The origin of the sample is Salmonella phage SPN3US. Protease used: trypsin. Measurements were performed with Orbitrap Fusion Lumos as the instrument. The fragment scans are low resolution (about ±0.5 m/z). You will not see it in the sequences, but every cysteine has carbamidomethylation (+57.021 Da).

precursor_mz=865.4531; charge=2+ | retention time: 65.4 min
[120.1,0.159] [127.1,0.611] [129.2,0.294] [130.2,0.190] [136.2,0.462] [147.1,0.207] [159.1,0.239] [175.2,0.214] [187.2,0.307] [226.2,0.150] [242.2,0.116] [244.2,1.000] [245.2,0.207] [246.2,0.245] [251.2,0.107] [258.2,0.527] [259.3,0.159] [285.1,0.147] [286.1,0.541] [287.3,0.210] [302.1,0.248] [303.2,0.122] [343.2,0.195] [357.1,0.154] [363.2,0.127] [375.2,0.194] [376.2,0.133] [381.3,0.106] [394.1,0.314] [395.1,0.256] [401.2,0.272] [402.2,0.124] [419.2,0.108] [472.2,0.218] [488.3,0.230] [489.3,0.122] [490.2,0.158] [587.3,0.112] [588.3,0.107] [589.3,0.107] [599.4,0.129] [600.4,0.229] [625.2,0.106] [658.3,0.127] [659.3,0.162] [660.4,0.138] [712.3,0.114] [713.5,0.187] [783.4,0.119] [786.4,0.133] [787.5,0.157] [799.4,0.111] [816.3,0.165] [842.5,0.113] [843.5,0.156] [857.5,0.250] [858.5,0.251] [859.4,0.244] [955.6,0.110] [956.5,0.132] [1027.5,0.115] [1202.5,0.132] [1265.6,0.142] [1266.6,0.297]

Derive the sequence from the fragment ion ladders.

Precursor m/z 865.4531 at 2+ works out to 1728.892 Da neutral mass.

y series, reading in from the C-terminus, initial value water plus a proton (19.018):
y1 147.1: +128.1 = K/Q
y2 244.2: +97.1 = P
y3 343.2: +99.0 = V
y4 472.2: +129.0 = E
y5 600.4: +128.2 = K/Q
y6 713.5: +113.1 = L/I
y7 842.5: +129.0 = E
y8 955.6: +113.1 = L/I
Intact peptide (MH+) less the final y ion: 774.3 = a gap, left open

Reading the b ions from the N-terminus, with a proton (1.007) as the start:
b2 286.1: +285.1 = a gap (could be E + R, or V + W, in either order)
b3 401.2: +115.1 = D
b4 488.3: +87.1 = S
b5 589.3: +101.0 = T

Joining the ladders at b 589.3 and y 955.6: 186.0 = a gap (could be W, or A + D, or E + G, or S + V, in either order)

So far the sequence reads <285.1>DST<186.0>LEL(K/Q)EVP(K/Q), with masses in place of the unread parts. L is written for L/I.

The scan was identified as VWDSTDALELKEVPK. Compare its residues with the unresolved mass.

Gap 285.1 -> VW (285.148)
Gap 186.0 -> DA (186.064)
The peptide's calculated mass is 1728.893 Da.

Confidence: 0.99
Peak annotations: 147.1 is y1 +K; 244.2 is y2 +P; 343.2 is y3 +V; 472.2 is y4 +E; 600.4 is y5 +K; 713.5 is y6 +L; 842.5 is y7 +E; 955.6 is y8 +L; 286.1 is b2 +VW; 401.2 is b3 +D; 488.3 is b4 +S; 589.3 is b5 +T; 129.2 is y1-H2O; 226.2 is y2-H2O; 258.2 is a2; 159.1 is imm. W